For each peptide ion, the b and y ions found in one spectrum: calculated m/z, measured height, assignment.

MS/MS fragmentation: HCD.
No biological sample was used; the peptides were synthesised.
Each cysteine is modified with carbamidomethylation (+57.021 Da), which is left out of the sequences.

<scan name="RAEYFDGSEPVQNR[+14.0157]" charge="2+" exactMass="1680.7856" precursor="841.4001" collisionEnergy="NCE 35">
<moz>189.13 228.15 303.18 357.19 431.24 520.25 627.36 667.32 756.40 782.35 839.37 843.43 900.45 926.40 1015.48 1055.44 1162.55 1251.56 1325.61 1379.62 1454.65 1493.67</moz>
<height>24 2 3 15 2 3 39 8 3 100 6 3 96 9 11 60 9 15 9 6 4 12</height>
<assignment>"y1" "b2" "y2" "b3" "y3" "b4" "y5" "b5" "y6" "b6" "b7" "y7" "y8" "b8" "y9" "b9" "y10" "b11" "y11" "b12" "y12" "b13"</assignment>
</scan>

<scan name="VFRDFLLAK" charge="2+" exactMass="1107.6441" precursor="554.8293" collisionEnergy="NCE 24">
<moz>147.11 218.15 331.23 446.26 505.30 518.27 591.39 665.34 778.42 891.51 962.55</moz>
<height>70 62 14 8 8 20 15 9 42 90 100</height>
<assignment>"y1" "y2" "y3" "b7++" "y8++" "b4" "y5" "b5" "b6" "b7" "b8"</assignment>
</scan>

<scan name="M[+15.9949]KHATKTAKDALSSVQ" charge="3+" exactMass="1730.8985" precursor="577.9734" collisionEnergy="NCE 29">
<moz>147.08 246.14 276.14 333.18 357.19 413.20 507.28 564.80 585.28 600.31 624.84 656.86 700.37 713.38 728.89 743.89 793.42</moz>
<height>100 12 11 1 2 3 1 1 2 4 1 11 10 2 2 38 44</height>
<assignment>"y1" "y2" "b2" "y3" "b6++" "b3" "b9++" "b10++" "b5" "b11++" "y12++" "b12++" "b13++" "b6" "y14++" "b14++" "b15++"</assignment>
</scan>

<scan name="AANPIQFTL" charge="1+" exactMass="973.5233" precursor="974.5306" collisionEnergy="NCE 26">
<moz>233.15 257.12 354.18 380.22 467.26 508.28 595.32 621.36 718.41 742.39 832.46 843.44</moz>
<height>4 21 33 1 42 31 63 2 100 83 18 38</height>
<assignment>"y2" "b3" "b4" "y3" "b5" "y4" "b6" "y5" "y6" "b7" "y7" "b8"</assignment>
</scan>

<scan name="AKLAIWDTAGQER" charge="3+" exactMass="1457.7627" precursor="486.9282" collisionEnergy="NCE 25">
<moz>175.12 200.14 245.12 280.64 304.16 313.22 331.17 342.22 384.26 399.73 432.22 450.25 481.72 485.77 489.24 497.34 538.26 560.28 661.33 683.42 694.37 776.35 798.45 899.50 962.43 970.54</moz>
<height>4 12 2 6 6 5 7 5 10 1 7 10 2 2 100 26 1 52 30 8 1 19 19 7 2 1</height>
<assignment>"y1" "b2" "y4++" "y5++" "y2" "b3" "y6++" "b6++" "b4" "b7++" "y3" "b8++" "y8++" "b9++" "y4" "b5" "y9++" "y5" "y6" "b6" "y12++" "y7" "b7" "b8" "y8" "b9"</assignment>
</scan>

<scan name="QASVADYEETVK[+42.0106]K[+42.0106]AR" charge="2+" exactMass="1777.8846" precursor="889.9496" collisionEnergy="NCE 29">
<moz>175.12 200.10 246.16 287.14 386.20 416.26 457.24 572.27 586.37 685.44 786.48 915.53 1044.57 1207.63 1322.66 1393.70 1492.76 1579.80</moz>
<height>28 64 30 36 11 39 3 4 59 31 57 78 95 82 98 100 20 33</height>
<assignment>"y1" "b2" "y2" "b3" "b4" "y3" "b5" "b6" "y4" "y5" "y6" "y7" "y8" "y9" "y10" "y11" "y12" "y13"</assignment>
</scan>

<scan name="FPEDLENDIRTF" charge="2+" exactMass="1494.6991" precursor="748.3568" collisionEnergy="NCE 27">
<moz>245.13 267.13 374.17 423.24 489.20 536.32 602.28 615.29 651.35 665.82 674.82 731.32 765.39 894.43 960.39 1007.52 1122.54 1251.59 1348.64</moz>
<height>14 3 8 11 14 46 8 8 8 16 100 5 22 30 16 19 24 30 5</height>
<assignment>"b2" "y2" "b3" "y3" "b4" "y4" "b5" "b10++" "y5" "b11++" "y11++" "b6" "y6" "y7" "b8" "y8" "y9" "y10" "y11"</assignment>
</scan>

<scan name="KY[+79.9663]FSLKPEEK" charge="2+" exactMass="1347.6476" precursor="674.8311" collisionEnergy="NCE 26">
<moz>147.11 276.16 372.13 502.25 519.20 601.78 610.78 630.35 719.32 743.43 830.46 847.41 1073.51 1202.55 1220.56</moz>
<height>16 29 19 100 12 28 70 33 46 4 10 75 29 10 25</height>
<assignment>"y1" "y2" "b2" "y4" "b3" "b9++" "y9++" "y5" "b5" "y6" "y7" "b6" "b8" "b9" "y9"</assignment>
</scan>

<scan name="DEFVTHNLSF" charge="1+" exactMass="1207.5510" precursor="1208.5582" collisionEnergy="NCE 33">
<moz>166.09 245.08 253.12 392.15 491.21 592.26 617.30 718.35 729.32 817.42 843.36 956.45 964.49 1043.48 1093.53</moz>
<height>1 54 5 74 27 29 56 26 52 4 100 41 4 11 3</height>
<assignment>"y1" "b2" "y2" "b3" "b4" "b5" "y5" "y6" "b6" "y7" "b7" "b8" "y8" "b9" "y9"</assignment>
</scan>